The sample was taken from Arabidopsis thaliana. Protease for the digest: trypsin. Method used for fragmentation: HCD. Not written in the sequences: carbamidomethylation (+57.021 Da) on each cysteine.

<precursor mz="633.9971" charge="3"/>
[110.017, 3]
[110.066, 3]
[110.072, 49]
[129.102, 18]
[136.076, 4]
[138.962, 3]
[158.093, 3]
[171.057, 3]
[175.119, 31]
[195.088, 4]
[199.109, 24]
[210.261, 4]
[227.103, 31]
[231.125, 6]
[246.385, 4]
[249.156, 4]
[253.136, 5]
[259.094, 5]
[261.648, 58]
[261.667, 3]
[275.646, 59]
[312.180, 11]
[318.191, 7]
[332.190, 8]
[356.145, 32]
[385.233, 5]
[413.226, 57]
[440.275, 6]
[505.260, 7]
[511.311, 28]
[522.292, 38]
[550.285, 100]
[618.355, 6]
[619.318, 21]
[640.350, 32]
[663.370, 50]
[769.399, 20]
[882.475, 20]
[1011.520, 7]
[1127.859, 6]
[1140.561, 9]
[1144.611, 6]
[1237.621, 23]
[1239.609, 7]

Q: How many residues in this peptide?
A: The peptide has 16 residues.

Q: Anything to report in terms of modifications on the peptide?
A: None to report.

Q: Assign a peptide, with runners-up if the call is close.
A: RAGQHIPEELEEAKHR (confident)

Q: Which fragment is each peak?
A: 110.072 is H immonium | 158.093 is y1-NH3 | 175.119 is y1 | 199.109 is internal PE-CO | 227.103 is internal PE | 259.094 is internal EE | 275.646 is b5^2+ | 312.180 is y2 | 332.190 is b6^2+ | 356.145 is internal PEE | 385.233 is a4 | 413.226 is b4 | 440.275 is y3 | 511.311 is y4 | 522.292 is a5 | 550.285 is b5 | 619.318 is y10^2+ | 640.350 is y5 | 663.370 is b6 | 769.399 is y6 | 882.475 is y7 | 1011.520 is y8 | 1140.561 is y9 | 1237.621 is y10